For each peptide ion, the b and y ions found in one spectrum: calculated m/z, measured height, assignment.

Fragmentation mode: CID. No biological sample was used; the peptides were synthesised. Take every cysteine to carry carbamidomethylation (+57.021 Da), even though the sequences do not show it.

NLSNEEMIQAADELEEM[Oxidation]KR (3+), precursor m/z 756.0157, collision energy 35
228.134 ... 3 <b2>,
290.150 ... 1 <y4²⁺>,
303.214 ... 1 <y2>,
315.166 ... 1 <b3>,
354.671 ... 1 <y5²⁺>,
411.213 ... 1 <y6²⁺>,
429.209 ... 1 <b4>,
450.249 ... 1 <y3>,
475.734 ... 1 <y7²⁺>,
533.248 ... 1 <y8²⁺>,
558.252 ... 2 <b5>,
568.766 ... 2 <y9²⁺>,
579.292 ... 2 <y4>,
604.285 ... 3 <y10²⁺>,
668.314 ... 3 <y11²⁺>,
708.334 ... 1 <y5>,
724.856 ... 7 <y12²⁺>,
790.376 ... 5 <y13²⁺>,
818.335 ... 1 <b7>,
821.419 ... 2 <y6>,
854.898 ... 13 <y14²⁺>,
919.419 ... 9 <y15²⁺>,
931.419 ... 1 <b8>,
950.461 ... 1 <y7>,
976.440 ... 26 <y16²⁺>,
1019.956 ... 100 <y17²⁺>,
1059.478 ... 1 <b9>,
1065.488 ... 1 <y8>,
1076.498 ... 1 <y18²⁺>,
1130.515 ... 1 <b10>,
1136.525 ... 1 <y9>,
1201.552 ... 1 <b11>,
1207.562 ... 1 <y10>,
1316.579 ... 1 <b12>,
1335.621 ... 1 <y11>

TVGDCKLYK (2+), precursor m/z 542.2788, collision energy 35
201.123 ... 13 <b2>,
258.145 ... 1 <b3>,
276.181 ... 1 <y4²⁺>,
310.176 ... 6 <y2>,
356.197 ... 6 <y5²⁺>,
373.172 ... 5 <b4>,
387.694 ... 1 <b7²⁺>,
413.710 ... 1 <y6²⁺>,
423.260 ... 3 <y3>,
442.221 ... 54 <y7²⁺>,
469.226 ... 1 <b8²⁺>,
491.755 ... 9 <y8²⁺>,
533.202 ... 14 <b5>,
551.355 ... 2 <y4>,
661.297 ... 2 <b6>,
711.386 ... 13 <y5>,
774.381 ... 7 <b7>,
826.413 ... 4 <y6>,
883.434 ... 100 <y7>,
937.445 ... 12 <b8>,
982.503 ... 1 <y8>

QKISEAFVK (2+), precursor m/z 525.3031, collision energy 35
147.113 ... 1 <y1>,
229.142 ... 1 <b4²⁺>,
246.181 ... 5 <y2>,
257.161 ... 3 <b2>,
297.168 ... 1 <y5²⁺>,
370.245 ... 17 <b3>,
393.250 ... 15 <y3>,
452.250 ... 1 <b8²⁺>,
457.277 ... 3 <b4>,
461.274 ... 3 <y8²⁺>,
464.287 ... 35 <y4>,
586.320 ... 5 <b5>,
593.329 ... 14 <y5>,
657.357 ... 3 <b6>,
680.361 ... 68 <y6>,
793.445 ... 100 <y7>,
804.425 ... 2 <b7>,
903.493 ... 7 <b8>,
921.540 ... 3 <y8>

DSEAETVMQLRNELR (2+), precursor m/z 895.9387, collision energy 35
288.203 ... 6 <y2>,
332.109 ... 1 <b3>,
403.146 ... 1 <b4>,
417.246 ... 2 <y3>,
530.290 ... 1 <y8²⁺>,
531.289 ... 3 <y4>,
532.189 ... 1 <b5>,
579.824 ... 1 <y9²⁺>,
630.348 ... 7 <y10²⁺>,
630.798 ... 7 <b11²⁺>,
633.236 ... 2 <b6>,
687.390 ... 2 <y5>,
694.869 ... 2 <y11²⁺>,
730.388 ... 16 <y12²⁺>,
752.341 ... 2 <b13²⁺>,
794.909 ... 4 <y13²⁺>,
800.474 ... 3 <y6>,
808.883 ... 3 <b14²⁺>,
838.425 ... 100 <y14²⁺>,
928.532 ... 1 <y7>,
991.404 ... 1 <b9>,
1059.573 ... 2 <y8>,
1104.488 ... 1 <b10>,
1158.641 ... 1 <y9>,
1259.689 ... 1 <y10>,
1260.589 ... 2 <b11>,
1374.632 ... 1 <b12>,
1388.731 ... 3 <y11>,
1459.769 ... 1 <y12>,
1503.674 ... 9 <b13>,
1588.811 ... 1 <y13>,
1616.758 ... 3 <b14>

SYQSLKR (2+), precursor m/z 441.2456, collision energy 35
175.119 ... 20 <y1>,
251.103 ... 23 <b2>,
252.169 ... 2 <y4²⁺>,
303.214 ... 14 <y2>,
316.198 ... 32 <y5²⁺>,
354.190 ... 3 <b6²⁺>,
379.161 ... 22 <b3>,
397.730 ... 23 <y6²⁺>,
416.298 ... 22 <y3>,
466.193 ... 7 <b4>,
503.330 ... 82 <y4>,
579.277 ... 6 <b5>,
631.389 ... 100 <y5>,
707.372 ... 1 <b6>,
794.452 ... 1 <y6>

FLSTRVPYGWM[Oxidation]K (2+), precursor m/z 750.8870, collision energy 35
261.160 ... 6 <b2>,
294.148 ... 14 <y2>,
348.192 ... 2 <b3>,
399.186 ... 1 <y6²⁺>,
401.235 ... 1 <b7²⁺>,
449.239 ... 1 <b4>,
480.228 ... 6 <y3>,
511.277 ... 2 <b9²⁺>,
526.771 ... 2 <y8²⁺>,
537.249 ... 23 <y4>,
577.295 ... 7 <y9²⁺>,
604.317 ... 18 <b10²⁺>,
605.341 ... 48 <b5>,
620.811 ... 43 <y10²⁺>,
677.353 ... 42 <y11²⁺>,
677.834 ... 42 <b11²⁺>,
700.312 ... 9 <y5>,
704.409 ... 100 <b6>,
797.365 ... 75 <y6>,
801.462 ... 5 <b7>,
896.433 ... 19 <y7>,
964.525 ... 40 <b8>,
1021.547 ... 22 <b9>,
1052.535 ... 6 <y8>,
1153.582 ... 6 <y9>,
1207.626 ... 55 <b10>,
1240.614 ... 23 <y10>,
1353.698 ... 2 <y11>,
1354.661 ... 18 <b11>

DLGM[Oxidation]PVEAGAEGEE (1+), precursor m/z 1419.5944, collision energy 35
433.175 ... 1 <b4>,
463.167 ... 1 <y4>,
530.228 ... 1 <b5>,
534.204 ... 1 <y5>,
591.226 ... 3 <y6>,
629.296 ... 4 <b6>,
662.263 ... 12 <y7>,
758.339 ... 11 <b7>,
791.305 ... 22 <y8>,
829.376 ... 24 <b8>,
886.398 ... 6 <b9>,
890.374 ... 2 <y9>,
957.435 ... 19 <b10>,
987.427 ... 100 <y10>,
1086.477 ... 38 <b11>,
1134.462 ... 6 <y11>,
1143.499 ... 9 <b12>,
1191.483 ... 27 <y12>,
1272.541 ... 48 <b13>,
1304.568 ... 3 <y13>

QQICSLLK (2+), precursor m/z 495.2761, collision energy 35
147.113 ... 10 <y1>,
230.660 ... 1 <y4²⁺>,
257.124 ... 8 <b2>,
260.197 ... 16 <y2>,
367.217 ... 18 <y6²⁺>,
370.208 ... 11 <b3>,
373.281 ... 14 <y3>,
431.247 ... 1 <y7²⁺>,
460.313 ... 57 <y4>,
530.239 ... 1 <b4>,
617.271 ... 1 <b5>,
620.344 ... 100 <y5>,
730.355 ... 2 <b6>,
733.428 ... 45 <y6>,
843.439 ... 3 <b7>,
861.486 ... 1 <y7>